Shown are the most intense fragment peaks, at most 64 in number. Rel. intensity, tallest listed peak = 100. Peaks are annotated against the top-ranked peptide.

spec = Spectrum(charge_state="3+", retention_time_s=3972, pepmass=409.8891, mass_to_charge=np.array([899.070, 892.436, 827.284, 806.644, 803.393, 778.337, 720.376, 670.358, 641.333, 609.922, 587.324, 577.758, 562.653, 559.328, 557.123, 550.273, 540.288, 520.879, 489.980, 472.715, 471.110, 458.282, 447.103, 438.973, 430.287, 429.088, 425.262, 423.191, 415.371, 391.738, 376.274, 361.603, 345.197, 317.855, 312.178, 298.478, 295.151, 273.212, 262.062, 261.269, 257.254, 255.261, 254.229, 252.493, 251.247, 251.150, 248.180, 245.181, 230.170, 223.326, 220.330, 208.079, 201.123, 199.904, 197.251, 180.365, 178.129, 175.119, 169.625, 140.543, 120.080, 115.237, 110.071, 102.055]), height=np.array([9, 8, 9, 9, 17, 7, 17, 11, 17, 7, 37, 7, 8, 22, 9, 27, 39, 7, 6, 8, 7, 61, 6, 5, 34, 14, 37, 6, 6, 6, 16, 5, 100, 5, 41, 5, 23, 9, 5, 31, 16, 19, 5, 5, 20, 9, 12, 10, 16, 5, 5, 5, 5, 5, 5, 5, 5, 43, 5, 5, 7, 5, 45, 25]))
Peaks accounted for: y(1) +R at 175.119 | y(2) +H at 312.178 | y(3) +L at 425.262 | y(4) +D at 540.288 | y(5) +T at 641.333 | b(1) +(tmt)-D at 345.197 | b(2) +L at 458.282 | b(3) +E at 587.324 | b(5) +TD at 803.393 | y(2)-NH3 at 295.151 | b(4)-H2O at 670.358 | a(2) at 430.287 | a(3) at 559.328 | internal LH at 251.150 | immonium E at 102.055 | immonium H at 110.071 | intact tag at 230.170
Peptide call: (tmt)-DLETDLHR
Certainty: 99%
PTMs: a TMT 6/10/11-plex tag on the N-terminus; Chemical formula: C49[13C]4H87N14[15N]O18; Bonds covered: 7 of 7; Protein: EF-hand domain-containing protein (MGAL_10B079680, A0A8B6CJY1); Protein positions: 438-445; Protein's organism: Mytilus galloprovincialis; Neutral mass: 1226.645 Da; Order not shown by the fragments: none

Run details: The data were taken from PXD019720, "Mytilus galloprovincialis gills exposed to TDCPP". The origin of the sample is Mytilus galloprovincialis. Sample details: run type: fraction series; material: gills; mixed conditions: control, solvent control (acetone) and TDCPP 10 µg/L at 7 and 28 days; extract: high pH reversed-phase peptide fraction; fraction: fraction 1. For digestion, trypsin was used. Analysis was carried out on LTQ Orbitrap Elite.